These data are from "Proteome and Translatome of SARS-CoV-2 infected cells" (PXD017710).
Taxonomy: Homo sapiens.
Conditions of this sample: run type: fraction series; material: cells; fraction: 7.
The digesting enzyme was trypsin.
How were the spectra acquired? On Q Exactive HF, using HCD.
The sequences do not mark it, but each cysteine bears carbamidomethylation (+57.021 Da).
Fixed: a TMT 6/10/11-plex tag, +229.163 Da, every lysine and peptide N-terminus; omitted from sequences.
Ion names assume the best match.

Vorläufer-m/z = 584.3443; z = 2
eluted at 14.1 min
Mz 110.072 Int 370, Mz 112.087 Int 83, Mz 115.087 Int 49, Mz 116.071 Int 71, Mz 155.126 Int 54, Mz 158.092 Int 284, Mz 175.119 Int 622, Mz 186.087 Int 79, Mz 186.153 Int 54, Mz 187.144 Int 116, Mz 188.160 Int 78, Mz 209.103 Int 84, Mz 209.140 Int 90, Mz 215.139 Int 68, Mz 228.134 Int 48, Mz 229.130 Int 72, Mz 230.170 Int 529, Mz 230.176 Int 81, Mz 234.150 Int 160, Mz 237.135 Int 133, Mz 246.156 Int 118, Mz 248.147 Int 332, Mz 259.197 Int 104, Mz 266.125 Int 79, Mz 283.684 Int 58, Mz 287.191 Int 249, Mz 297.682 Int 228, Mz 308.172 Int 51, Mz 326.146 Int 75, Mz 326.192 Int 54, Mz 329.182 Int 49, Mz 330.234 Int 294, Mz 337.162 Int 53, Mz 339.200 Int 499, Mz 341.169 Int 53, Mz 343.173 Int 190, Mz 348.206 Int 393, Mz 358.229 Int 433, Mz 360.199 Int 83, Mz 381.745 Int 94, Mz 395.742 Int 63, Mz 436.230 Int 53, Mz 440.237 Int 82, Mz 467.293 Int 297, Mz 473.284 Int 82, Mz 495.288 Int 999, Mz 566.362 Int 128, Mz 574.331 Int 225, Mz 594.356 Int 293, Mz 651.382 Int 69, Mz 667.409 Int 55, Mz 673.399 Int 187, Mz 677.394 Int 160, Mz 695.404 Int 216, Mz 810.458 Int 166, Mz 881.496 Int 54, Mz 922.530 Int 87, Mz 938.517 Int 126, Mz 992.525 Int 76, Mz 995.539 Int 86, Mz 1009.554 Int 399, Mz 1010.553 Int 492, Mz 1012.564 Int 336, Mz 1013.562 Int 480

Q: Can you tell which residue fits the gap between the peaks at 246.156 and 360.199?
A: The interval measures 114.043 and matches asparagine (N), residue mass 114.043.

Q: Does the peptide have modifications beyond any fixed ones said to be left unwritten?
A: No reportable modification.

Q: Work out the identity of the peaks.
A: 175.119 (y1); 246.156 (y2); 360.199 (y3); 473.284 (y4); 574.331 (y5); 673.399 (y6); 810.458 (y7); 881.496 (y8); 287.191 (b1); 358.229 (b2); 495.288 (b3); 594.356 (b4); 297.682 (b4²⁺); 695.404 (b5); 348.206 (b5²⁺); 922.530 (b7); 158.092 (y1-NH3); 229.130 (y2-NH3); 343.173 (y3-NH3); 677.394 (b5-H2O); 339.200 (b5-H2O²⁺); 395.742 (b6-H2O²⁺); 259.197 (a1); 330.234 (a2); 467.293 (a3); 566.362 (a4); 667.409 (a5); 186.087 (internal NA); 187.144 (internal TI-CO); 209.103 (internal AH); 209.140 (internal HV-CO); 215.139 (internal TI); 228.134 (internal IN); 237.135 (internal HV); 308.172 (internal AHV); 329.182 (internal TIN); 110.072 (Imm-H); 112.087 (Imm-R-NH3); 230.170 (cleaved tag)

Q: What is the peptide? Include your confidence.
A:
  GAHVTINAR - confident, 99%